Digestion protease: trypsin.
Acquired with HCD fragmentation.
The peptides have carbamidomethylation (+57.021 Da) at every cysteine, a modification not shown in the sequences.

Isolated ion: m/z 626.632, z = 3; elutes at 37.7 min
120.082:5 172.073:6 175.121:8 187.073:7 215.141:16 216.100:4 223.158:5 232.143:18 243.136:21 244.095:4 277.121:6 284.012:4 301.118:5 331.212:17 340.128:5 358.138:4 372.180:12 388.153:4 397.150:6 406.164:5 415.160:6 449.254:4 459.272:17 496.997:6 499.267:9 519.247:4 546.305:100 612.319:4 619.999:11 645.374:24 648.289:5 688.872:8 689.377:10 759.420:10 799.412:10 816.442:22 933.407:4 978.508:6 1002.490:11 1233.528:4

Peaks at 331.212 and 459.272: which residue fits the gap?
The observed gap, 128.060, agrees with the residue mass of glutamine (Q), 128.059.

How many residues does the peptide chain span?
Residues: 19.

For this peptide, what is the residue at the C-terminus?
Arginine (R)

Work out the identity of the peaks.
175.12 y1, 232.14 y2, 331.21 y3, 459.27 y4, 546.31 y5, 645.37 y6, 759.42 y7, 816.44 y8, 243.14 b2, 372.18 b3, 519.25 b4, 648.29 b5, 933.41 b10, 799.41 y8-NH3, 215.14 a2, 172.07 internal GN, 187.07 internal EG, 216.10 internal SQ, 244.10 internal EGG, 277.12 internal EF, 301.12 internal EGN, 358.14 internal GEGN, 388.15 internal EEF-H2O, 406.16 internal EEF, 120.08 imm(F)

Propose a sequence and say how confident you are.
LEEFEGGGGGEGNVSQVGR
Confidence: secure, 99%

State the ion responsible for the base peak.
The signal at m/z 546.305 corresponds to y5, namely the last 5 residues (SQVGR), charge 1+.

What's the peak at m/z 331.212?
m/z 331.212 is assigned as y3, that is, the last 3 residues (VGR), charge 1+.